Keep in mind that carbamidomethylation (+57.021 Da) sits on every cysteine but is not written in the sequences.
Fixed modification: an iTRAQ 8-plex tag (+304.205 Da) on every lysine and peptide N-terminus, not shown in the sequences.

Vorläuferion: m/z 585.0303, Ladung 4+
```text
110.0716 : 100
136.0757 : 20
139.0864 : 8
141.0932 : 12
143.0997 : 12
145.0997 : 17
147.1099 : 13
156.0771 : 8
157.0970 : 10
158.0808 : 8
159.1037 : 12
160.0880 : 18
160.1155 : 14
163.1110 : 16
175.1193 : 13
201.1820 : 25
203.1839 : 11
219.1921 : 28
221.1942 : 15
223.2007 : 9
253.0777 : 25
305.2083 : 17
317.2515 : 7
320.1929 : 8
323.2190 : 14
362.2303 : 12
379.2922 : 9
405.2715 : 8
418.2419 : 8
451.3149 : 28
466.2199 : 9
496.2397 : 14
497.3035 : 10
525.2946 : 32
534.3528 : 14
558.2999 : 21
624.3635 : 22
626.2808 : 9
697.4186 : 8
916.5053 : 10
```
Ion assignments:
451.3149 y1
362.2303 b1
525.2946 b2
624.3635 b3
496.2397 b6(2+)
626.2808 b8(2+)
534.3528 y2-CH4SO
697.4186 y3-CH4SO
497.3035 a2
110.0716 H immonium
136.0757 Y immonium
305.2083 cleaved tag
Proposed sequence: GYVHDDMETSHYM(+15.99)K (fairly confident, 85%) / GYVHDDM(+15.99)ETSHYMK (doubtful, 5%)
Molecular formula: C87[13C]14H153N25[15N]2O32S2 | Calculated monoisotopic mass: 2336.1027 Da

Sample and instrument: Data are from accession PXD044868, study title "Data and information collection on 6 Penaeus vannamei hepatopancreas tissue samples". Sample origin: Penaeus vannamei. Experimental condition: material: hepatopancreas; treatment: white spot syndrome virus infection; time: 12 h post infection. The protein sample was treated with trypsin for digestion. What were the spectra measured on? Q Exactive HF.